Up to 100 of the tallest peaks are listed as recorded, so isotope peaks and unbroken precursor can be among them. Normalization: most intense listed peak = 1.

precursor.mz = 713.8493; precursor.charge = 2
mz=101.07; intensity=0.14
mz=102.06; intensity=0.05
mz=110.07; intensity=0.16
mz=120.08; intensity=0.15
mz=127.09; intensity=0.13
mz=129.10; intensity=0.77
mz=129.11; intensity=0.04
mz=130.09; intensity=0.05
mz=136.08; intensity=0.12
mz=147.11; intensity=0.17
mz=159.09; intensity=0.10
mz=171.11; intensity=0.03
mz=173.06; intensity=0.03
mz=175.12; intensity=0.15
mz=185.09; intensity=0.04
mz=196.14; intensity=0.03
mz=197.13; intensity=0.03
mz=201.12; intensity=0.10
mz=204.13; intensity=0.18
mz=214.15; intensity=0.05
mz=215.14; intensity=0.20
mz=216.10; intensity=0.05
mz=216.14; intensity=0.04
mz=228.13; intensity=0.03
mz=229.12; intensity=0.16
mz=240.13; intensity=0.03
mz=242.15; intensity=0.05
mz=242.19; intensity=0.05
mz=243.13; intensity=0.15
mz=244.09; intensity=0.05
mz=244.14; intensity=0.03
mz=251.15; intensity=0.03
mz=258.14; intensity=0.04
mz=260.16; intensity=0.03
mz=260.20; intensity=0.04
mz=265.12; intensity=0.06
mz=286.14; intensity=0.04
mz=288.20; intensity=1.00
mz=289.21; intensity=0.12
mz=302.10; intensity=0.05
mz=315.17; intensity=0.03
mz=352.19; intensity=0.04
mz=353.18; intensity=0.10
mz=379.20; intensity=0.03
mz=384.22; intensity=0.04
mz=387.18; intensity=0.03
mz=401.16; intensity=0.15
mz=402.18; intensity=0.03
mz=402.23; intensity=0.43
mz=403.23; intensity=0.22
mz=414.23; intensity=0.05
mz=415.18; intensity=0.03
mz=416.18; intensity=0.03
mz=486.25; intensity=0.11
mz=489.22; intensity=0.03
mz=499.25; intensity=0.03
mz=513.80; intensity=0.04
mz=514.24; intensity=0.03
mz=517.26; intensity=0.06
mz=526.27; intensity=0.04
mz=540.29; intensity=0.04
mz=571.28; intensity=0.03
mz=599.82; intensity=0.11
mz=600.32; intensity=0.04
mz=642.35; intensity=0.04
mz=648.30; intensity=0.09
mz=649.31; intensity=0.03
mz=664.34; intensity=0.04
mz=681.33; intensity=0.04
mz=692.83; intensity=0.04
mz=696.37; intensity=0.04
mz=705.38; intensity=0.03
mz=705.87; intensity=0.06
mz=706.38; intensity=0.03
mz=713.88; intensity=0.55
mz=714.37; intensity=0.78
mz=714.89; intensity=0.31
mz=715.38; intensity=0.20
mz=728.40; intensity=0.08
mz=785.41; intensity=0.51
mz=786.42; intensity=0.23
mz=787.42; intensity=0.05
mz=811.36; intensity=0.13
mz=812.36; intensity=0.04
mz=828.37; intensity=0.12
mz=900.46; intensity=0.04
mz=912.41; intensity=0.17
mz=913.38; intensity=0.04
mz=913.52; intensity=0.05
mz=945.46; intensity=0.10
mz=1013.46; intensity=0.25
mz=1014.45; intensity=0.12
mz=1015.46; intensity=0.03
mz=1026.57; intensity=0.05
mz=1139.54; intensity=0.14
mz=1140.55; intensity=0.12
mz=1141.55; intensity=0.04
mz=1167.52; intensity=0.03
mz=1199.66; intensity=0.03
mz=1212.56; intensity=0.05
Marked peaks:
imm. E	102.06
a1	129.10
y1-NH3	130.09
imm. Y	136.08
y1	147.11
y2	204.13
a2	258.14
b2	286.14
y4-H2O	384.22
y4	402.23
b3	414.23
y5-H2O	499.25
y5	517.26
y10++	571.28
y6	648.30
y6 M+1	649.31
y7	811.36
y7 M+1	812.36
y8	912.41
y9	1013.46
y9 M+1	1014.45
y9 M+2	1015.46
ID: (+43.01)-LEKTTYMDPTGK, high
Mods: carbamylation on the N-terminus; Chemical formula: C61H99N15O22S; Calculated mass: 1425.6810 Da; Mass error: +2.1 ppm; Intensity explained: 26%; Protein match: ADP-sugar pyrophosphatase (NUDT5, Q9UKK9); Precursor neutral mass: 1425.684 Da

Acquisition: The sample was sourced from Homo sapiens. Recorded for this sample: strain: LoVo. Digestion: trypsin. Fragmentation mode: HCD.